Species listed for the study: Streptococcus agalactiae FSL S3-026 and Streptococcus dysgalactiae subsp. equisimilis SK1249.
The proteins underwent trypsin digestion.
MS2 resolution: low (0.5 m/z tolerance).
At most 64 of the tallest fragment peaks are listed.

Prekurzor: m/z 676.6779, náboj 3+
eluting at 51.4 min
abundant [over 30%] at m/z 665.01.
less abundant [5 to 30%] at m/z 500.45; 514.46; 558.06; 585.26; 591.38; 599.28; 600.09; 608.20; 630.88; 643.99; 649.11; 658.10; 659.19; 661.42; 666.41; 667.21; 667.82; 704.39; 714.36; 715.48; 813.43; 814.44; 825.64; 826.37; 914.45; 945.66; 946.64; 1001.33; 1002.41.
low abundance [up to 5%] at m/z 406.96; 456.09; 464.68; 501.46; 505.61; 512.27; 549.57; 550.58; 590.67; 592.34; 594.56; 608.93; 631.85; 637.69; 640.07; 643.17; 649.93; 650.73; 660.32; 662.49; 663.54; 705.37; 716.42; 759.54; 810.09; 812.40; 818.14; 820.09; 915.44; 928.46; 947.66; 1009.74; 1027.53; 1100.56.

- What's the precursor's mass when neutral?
  2027.012 Da, where the mass equals 3 times (m/z − 1.00728).

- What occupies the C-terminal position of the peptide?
  Lysine (K)

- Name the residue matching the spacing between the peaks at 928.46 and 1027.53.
  Gap: 99.07 | Match: valine (V) | Residue mass: 99.07

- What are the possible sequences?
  {"LDKNGVSDVVSTVDSTTYK": "high"}

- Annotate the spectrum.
  464.68 b(9) 2+ | 512.27 y(4) | 514.46 b(10) 2+ | 599.28 y(5) | 658.10 y(12) 2+ or b(13) 2+ | 714.36 y(6) or b(7) | 812.40 b(8)-NH3 | 813.43 y(7) | 814.44 y(7) iso1 | 914.45 y(8) | 915.44 y(8) iso1 | 928.46 b(9) | 1001.33 y(9) | 1002.41 y(9) iso1 | 1027.53 b(10) | 1100.56 y(10)

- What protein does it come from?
  Foldase protein PrsA (prsA, Q8E602, Streptococcus agalactiae), residues 213 to 231.

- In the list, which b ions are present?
  b9 and b10.

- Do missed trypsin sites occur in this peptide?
  1 in total, after K3.